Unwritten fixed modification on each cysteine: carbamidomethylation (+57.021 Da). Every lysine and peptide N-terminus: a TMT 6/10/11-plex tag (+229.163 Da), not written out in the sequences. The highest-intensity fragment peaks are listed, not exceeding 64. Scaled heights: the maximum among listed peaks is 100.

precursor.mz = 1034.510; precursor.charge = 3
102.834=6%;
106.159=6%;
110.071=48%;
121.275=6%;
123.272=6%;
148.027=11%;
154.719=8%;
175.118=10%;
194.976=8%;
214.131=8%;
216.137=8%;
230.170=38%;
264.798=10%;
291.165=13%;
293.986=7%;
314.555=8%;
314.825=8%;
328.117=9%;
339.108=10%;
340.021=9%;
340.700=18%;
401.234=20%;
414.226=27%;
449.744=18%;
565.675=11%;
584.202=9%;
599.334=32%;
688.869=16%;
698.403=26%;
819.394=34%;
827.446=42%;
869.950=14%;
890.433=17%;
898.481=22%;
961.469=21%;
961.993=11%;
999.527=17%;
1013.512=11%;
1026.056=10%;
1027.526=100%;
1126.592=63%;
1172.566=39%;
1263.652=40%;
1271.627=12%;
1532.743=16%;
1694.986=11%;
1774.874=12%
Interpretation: GNPTVEAEVHLEGGFVGM(ox)AAAPSGASTGSR
Assignment confidence: 0.90
PTMs: oxidation on M18
Calculated mass: 3100.5087 Da
Explained intensity: 70%
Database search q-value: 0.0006
Measured neutral mass: 3100.508 Da
Order not fixed by the main ion series: G1-N2, P3-T4, E12-G17, M18-A19, P22-S29
Annotation: y1 175.118 | y9 819.394 | y10 890.433 | y11 961.469 | b2 401.234 | b4 599.334 | b5 698.403 | b6 827.446 | b7 898.481 | b8 1027.526 | b9 1126.592 | b10 1263.652 | b11^2 688.869 | b17^2 961.993 | y14-64 1172.566 | y15-64 1271.627 | y18-64 1532.743 | y20-64 1774.874 | a8 999.527 | imm. H 110.071 | cleaved tag 230.170

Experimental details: Cleaved with trypsin. Spectrometer: Orbitrap Fusion Lumos.